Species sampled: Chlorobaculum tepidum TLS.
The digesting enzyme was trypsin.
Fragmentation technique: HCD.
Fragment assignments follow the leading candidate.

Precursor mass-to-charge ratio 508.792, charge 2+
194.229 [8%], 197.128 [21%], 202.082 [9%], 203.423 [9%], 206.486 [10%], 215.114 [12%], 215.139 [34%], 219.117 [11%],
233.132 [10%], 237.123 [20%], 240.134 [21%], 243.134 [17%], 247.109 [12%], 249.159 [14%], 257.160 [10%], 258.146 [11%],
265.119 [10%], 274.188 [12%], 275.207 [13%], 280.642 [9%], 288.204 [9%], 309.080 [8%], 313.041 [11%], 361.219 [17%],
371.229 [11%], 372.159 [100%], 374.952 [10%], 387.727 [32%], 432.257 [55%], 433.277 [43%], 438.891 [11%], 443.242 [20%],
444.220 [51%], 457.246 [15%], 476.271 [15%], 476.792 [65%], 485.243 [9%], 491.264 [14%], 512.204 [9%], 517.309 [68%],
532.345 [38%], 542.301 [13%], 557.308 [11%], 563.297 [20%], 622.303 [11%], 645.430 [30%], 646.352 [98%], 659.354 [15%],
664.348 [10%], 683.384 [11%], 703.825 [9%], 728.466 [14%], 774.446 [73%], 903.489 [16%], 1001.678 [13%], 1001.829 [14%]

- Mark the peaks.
  215.139 -> a2; 243.134 -> b2; 257.160 -> y2-NH3; 274.188 -> y2; 361.219 -> y3; 371.229 -> b3; 387.727 -> y7 2+; 443.242 -> y8-H2O 2+; 517.309 -> y5; 646.352 -> y6; 774.446 -> y7; 903.489 -> y8

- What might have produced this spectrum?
  LEKEGVSVR
Certainty: confident
Could also be: n/a